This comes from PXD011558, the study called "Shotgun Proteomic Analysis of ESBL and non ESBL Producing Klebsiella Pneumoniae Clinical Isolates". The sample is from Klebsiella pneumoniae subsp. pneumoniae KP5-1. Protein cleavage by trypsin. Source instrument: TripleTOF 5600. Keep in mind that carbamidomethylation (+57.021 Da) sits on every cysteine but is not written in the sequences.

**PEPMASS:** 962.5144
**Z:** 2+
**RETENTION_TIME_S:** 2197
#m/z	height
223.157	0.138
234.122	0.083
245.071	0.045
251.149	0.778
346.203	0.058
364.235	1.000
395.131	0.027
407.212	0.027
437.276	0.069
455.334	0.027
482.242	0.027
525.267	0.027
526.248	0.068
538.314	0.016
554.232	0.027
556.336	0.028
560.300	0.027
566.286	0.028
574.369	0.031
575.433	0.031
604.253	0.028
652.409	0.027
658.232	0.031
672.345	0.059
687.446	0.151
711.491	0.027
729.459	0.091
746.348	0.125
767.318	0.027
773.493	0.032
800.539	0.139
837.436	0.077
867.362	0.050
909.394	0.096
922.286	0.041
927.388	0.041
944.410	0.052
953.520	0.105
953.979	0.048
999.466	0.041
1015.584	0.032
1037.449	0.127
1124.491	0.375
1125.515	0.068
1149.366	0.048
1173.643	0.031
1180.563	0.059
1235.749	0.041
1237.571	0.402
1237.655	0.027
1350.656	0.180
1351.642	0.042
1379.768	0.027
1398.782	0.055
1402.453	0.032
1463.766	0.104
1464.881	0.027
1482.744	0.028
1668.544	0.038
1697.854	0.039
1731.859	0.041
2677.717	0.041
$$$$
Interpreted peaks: 526.25 [y4], 746.35 [y6 +GY], 909.39 [y7 +Y], 1037.45 [y8 +Q], 1124.49 [y9 +S], 1237.57 [y10 +L], 1350.66 [y11 +L], 1463.77 [y12 +L], 837.44 [y14(2+) +IP], 251.15 [b2 +LH], 364.24 [b3 +I], 574.37 [b5 +PL], 687.45 [b6 +L], 800.54 [b7 +L], 1015.58 [b9 +SQ], 1235.75 [b11 +YG], 1398.78 [b12 +Y], 554.23 [y9-NH3(2+)], 556.34 [b5-H2O], 1731.86 [b15-H2O], 223.16 [a2], 953.52 [parent-H2O(2+)], 953.98 [parent-NH3(2+)], 1351.64 [y11 iso1]
Best hit: LHIPLLLSQYGYSTYR [high]
Elemental formula: C91H138N22O24
Calculated monoisotopic mass: 1923.0254 Da
Precursor mass error: -5.8 ppm
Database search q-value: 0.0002
Observed mass: 1923.014 Da
Residues the ladder does not order: L1-H2, S13-R16